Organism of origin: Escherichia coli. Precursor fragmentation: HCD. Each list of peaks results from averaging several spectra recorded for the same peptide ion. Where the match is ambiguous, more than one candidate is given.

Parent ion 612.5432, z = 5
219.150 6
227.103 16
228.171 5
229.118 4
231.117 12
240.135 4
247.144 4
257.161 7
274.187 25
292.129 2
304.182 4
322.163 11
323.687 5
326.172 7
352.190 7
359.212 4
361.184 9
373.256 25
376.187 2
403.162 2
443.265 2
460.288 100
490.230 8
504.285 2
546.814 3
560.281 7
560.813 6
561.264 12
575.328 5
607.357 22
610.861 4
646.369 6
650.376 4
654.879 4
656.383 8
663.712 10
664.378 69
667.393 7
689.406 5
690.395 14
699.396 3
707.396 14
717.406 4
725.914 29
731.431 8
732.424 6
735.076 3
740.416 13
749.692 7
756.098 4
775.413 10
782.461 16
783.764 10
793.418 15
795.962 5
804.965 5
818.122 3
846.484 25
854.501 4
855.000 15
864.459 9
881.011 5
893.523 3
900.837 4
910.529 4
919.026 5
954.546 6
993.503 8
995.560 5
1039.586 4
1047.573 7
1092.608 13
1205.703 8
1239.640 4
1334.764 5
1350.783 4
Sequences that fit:
1. MVKPGINLREIGAAIQKFVEAEGFSVVR [0.99]
Theoretical neutral mass: 3057.6797 Da
Backbone bonds with an ion: 18 of 27
Protein's organism: Escherichia coli
Order taken from the database: M1-V2, P4-N7, L8-G12, V27-R28
Identified fragments:
ion	m/z
int FV-CO	219.150
int VK	228.171
int VE	229.118
b2	231.117
int FV	247.144
y2-NH3	257.161
y2	274.187
int GFS	292.129
y5^2	304.182
y6-H2O^2	323.687
b3	359.212
y3	373.256
int FVE	376.187
y4-NH3	443.265
y4	460.288
int KFVE	504.285
b10-H2O^2	560.813
y5	607.357
y6-H2O	646.369
b12^2	654.879
b18^3	656.383
y6	664.378
b19^3	689.406
b13^2	690.395
b14-NH3^2	717.406
b14^2	725.914
b20^3	732.424
b7	740.416
b21^3	756.098
y7-H2O	775.413
b15^2	782.461
y7	793.418
b23^3	818.122
b16^2	846.484
y8	864.459
y25^3	900.837
b17^2	910.529
y9	993.503
y11	1239.640